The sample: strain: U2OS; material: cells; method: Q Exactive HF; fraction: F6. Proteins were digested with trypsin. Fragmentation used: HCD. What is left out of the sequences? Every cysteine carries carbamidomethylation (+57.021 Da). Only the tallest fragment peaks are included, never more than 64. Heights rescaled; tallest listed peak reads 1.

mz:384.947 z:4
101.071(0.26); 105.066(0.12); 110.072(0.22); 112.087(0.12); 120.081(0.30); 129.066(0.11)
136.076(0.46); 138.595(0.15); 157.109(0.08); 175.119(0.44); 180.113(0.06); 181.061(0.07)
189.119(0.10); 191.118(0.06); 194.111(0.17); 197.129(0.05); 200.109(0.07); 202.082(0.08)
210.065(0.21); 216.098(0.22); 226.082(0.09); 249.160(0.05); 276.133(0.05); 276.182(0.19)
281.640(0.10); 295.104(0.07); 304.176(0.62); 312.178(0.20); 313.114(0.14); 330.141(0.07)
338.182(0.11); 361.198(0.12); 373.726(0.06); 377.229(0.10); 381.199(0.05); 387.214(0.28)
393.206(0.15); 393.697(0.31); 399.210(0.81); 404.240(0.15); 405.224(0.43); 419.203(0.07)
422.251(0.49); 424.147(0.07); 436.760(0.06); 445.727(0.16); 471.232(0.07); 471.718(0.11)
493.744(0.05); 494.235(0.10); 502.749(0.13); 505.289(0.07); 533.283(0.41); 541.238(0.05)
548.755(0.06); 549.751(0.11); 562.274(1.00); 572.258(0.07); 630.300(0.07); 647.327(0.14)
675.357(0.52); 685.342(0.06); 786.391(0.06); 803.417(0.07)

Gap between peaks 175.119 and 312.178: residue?
That is a gap of 137.059, so it matches histidine (H) (residue mass 137.059).

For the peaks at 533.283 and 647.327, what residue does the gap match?
A residue mass of 114.043, that of asparagine (N), matches the observed gap of 114.044.

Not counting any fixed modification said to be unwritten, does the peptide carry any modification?
Negative.

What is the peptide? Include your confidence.
RFTQNSQLYSHR (prob. 0.99)

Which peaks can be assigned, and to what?
imm(Q): 101.07
imm(H): 110.07
imm(R-NH3): 112.09
imm(F): 120.08
imm(Y): 136.08
y1-H2O: 157.11
y1: 175.12
b3-H2O²⁺: 194.11
y3²⁺: 200.11
internal NS: 202.08
internal SQ: 216.10
a2: 276.18
y4²⁺: 281.64
b2: 304.18
y2: 312.18
internal QNS: 330.14
y5²⁺: 338.18
a3: 377.23
y3-H2O: 381.20
b3-H2O: 387.21
y6-H2O²⁺: 393.21
y6-NH3²⁺: 393.70
y3: 399.21
b3: 405.22
y7²⁺: 445.73
y8-H2O²⁺: 493.74
y8-NH3²⁺: 494.24
y8²⁺: 502.75
a4: 505.29
b4: 533.28
y4: 562.27
b5-NH3: 630.30
b5: 647.33
y5: 675.36
y6-NH3: 786.39
y6: 803.42